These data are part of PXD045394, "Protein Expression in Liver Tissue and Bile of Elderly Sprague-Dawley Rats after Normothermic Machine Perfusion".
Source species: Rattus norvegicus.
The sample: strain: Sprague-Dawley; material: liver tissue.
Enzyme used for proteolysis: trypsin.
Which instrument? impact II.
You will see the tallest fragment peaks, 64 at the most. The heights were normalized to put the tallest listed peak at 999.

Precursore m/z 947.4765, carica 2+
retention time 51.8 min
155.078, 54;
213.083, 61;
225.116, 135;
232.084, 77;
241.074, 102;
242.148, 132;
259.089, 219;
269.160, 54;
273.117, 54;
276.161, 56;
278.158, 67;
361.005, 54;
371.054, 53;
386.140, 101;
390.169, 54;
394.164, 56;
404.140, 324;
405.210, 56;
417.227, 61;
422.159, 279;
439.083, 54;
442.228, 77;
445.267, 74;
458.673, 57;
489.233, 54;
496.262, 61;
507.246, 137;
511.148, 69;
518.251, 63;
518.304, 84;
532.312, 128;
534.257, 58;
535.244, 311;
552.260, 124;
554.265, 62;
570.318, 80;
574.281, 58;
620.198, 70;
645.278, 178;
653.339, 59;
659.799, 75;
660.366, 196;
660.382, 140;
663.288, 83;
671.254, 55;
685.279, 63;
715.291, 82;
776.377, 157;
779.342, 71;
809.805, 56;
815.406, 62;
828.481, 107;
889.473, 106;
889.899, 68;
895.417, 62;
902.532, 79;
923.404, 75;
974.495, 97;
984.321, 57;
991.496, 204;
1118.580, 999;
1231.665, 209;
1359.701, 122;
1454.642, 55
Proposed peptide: EEYLQIGATTQQSQGLK
Confidence in the match: 99%
Mods: none; Calculated mass: 1892.9480 Da; Precursor mass error: -5.0 ppm; Matched intensity: 54%; Bonds covered: 8 of 16; Observed mass: 1892.938 Da; Order not shown by the fragments: G7-T9, T10-Q11, S13-K17
Assigned peaks: 242.15 [LQ internal] | 259.09 [b2+] | 273.12 [SQG internal] | 394.16 [a3+] | 404.14 [b3-H2O+] | 405.21 [YLQ internal] | 422.16 [b3+] | 507.25 [a4+] | 532.31 [y5+] | 534.26 [EYLQ internal] | 535.24 [b4+] | 645.28 [b5-H2O+] | 660.37 [y6+] | 663.29 [b5+] | 776.38 [b6+] | 815.41 [b7-H2O+] | 889.47 [y8+] | 1118.58 [y11+] | 1231.67 [y12+] | 1359.70 [y13+]